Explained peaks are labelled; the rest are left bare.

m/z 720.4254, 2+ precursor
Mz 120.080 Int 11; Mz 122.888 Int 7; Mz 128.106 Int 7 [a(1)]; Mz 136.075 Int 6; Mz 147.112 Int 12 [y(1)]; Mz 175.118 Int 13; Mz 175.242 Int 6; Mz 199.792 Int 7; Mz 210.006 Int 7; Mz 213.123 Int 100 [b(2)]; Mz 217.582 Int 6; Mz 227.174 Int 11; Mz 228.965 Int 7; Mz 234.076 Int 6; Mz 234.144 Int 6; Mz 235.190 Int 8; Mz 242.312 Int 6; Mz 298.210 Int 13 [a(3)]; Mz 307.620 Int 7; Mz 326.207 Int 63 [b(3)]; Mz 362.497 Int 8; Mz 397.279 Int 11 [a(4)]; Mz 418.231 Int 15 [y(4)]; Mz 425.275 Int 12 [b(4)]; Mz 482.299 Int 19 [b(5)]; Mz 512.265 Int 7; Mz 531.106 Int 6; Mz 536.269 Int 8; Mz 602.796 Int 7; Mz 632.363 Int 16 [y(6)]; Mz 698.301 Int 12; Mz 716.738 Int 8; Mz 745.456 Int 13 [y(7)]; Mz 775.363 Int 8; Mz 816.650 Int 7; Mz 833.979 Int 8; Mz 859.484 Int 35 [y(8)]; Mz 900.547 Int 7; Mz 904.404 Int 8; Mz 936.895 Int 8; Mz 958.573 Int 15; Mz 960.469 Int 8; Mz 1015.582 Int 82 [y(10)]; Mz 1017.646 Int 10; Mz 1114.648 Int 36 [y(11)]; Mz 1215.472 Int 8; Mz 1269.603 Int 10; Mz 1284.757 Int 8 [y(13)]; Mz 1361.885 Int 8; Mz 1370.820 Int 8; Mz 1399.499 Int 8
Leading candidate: (ac)-LGLVGVNLTLDGVK
Reliability: high
PTMs: acetylation on the N-terminus
Precursor mass error: -2.3 ppm
Bond coverage: 10 of 13
Source protein: ATP-citrate synthase (ACLY, P53396)
Residues: 69-82
Precursor neutral mass: 1438.836 Da

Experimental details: The biological source of the sample is Homo sapiens. The proteins were cleaved with trypsin. Spectra were acquired by HCD fragmentation.